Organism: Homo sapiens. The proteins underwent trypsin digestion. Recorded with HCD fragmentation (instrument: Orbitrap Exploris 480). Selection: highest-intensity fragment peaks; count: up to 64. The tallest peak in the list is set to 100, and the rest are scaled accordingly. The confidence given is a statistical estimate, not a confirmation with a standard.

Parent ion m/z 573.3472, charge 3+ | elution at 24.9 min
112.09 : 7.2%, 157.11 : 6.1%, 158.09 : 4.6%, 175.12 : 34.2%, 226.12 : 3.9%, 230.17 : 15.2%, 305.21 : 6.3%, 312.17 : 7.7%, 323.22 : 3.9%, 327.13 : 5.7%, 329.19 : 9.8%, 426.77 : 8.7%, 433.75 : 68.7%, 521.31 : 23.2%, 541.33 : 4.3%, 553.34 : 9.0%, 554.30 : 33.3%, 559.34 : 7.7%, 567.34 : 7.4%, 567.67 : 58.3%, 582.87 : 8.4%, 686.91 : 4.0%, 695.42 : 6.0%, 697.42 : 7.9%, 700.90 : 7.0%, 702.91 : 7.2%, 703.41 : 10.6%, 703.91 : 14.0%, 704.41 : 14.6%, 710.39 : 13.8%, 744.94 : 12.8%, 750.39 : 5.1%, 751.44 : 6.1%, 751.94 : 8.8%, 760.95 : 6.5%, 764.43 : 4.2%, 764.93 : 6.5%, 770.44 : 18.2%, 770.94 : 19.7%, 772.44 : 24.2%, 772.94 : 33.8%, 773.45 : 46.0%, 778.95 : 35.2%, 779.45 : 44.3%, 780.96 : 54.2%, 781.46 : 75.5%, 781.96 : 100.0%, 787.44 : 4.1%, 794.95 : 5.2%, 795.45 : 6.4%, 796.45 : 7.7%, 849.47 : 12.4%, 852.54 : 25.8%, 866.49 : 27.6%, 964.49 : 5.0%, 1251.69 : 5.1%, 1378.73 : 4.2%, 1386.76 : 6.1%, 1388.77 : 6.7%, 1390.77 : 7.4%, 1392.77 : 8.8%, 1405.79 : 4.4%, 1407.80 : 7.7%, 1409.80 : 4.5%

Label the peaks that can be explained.
175.12 (y1+) | 329.19 (y3+) | 554.30 (y5+) | 866.49 (y8+) | 433.75 (y8++) | 852.54 (b2+) | 426.77 (b2++) | 582.87 (b5++) | 695.42 (b7++) | 157.11 (y1-H2O+) | 158.09 (y1-NH3+) | 312.17 (y3-NH3+) | 750.39 (y7-NH3+) | 849.47 (y8-NH3+) | 964.49 (y9-NH3+) | 686.91 (b7-NH3++) | 567.34 (prec-H2O+++) | 567.67 (prec-NH3+++) | 112.09 (imm R-NH3) | 305.21 (tag ion)

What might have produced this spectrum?
[TMTpro]-K[TMTpro]DVGRPQPGR (98%)

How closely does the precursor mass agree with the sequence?
m/z calculated: 573.3488. Resulting error: -2.7 ppm.